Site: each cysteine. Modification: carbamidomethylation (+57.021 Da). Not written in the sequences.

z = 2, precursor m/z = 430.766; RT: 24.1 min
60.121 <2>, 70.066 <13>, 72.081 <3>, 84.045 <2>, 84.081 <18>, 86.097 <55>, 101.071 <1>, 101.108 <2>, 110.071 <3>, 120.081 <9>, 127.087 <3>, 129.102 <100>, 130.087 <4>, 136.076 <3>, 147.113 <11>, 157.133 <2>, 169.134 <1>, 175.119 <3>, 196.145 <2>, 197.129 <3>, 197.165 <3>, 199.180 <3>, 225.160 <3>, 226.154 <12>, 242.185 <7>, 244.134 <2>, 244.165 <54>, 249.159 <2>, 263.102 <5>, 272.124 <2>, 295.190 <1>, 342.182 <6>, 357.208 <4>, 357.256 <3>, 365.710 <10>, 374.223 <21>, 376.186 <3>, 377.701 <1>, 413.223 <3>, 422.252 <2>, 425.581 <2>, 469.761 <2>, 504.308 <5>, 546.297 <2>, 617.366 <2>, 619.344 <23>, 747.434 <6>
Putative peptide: LKDFLPK - 0.90; or LKDFIPK - 0.05
Mods: none
Bonds covered: 5 of 6
Neutral mass: 859.517 Da
Order taken from the database: F4-L5
Labelled peaks, taking the likeliest candidate: 70.07 [imm. P], 84.08 [imm. K-NH3], 86.10 [imm. L/I], 101.11 [imm. K], 120.08 [imm. F], 129.10 [y1-H2O], 130.09 [y1-NH3], 147.11 [y1], 225.16 [b2-NH3], 226.15 [y2-H2O], 242.19 [b2], 244.13 [b4-NH3++], 244.17 [y2], 263.10 [internal-DF], 357.21 [b3], 365.71 [y6-NH3++], 374.22 [y6++], 376.19 [internal-DFL], 422.25 [prec-NH3++], 617.37 [b5], 619.34 [y5], 747.43 [y6]

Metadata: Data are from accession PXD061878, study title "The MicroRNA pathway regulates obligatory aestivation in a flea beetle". This sample is of Psylliodes chrysocephalus origin. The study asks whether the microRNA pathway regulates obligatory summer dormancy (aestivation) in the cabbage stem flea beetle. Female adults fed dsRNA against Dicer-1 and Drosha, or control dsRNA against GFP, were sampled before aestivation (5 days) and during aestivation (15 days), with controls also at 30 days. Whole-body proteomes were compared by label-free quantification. Recorded for this sample: material: whole body, adult females (pool of 4). Digestion enzyme: trypsin. The instrument in this experiment was Q Exactive; ions were fragmented by HCD.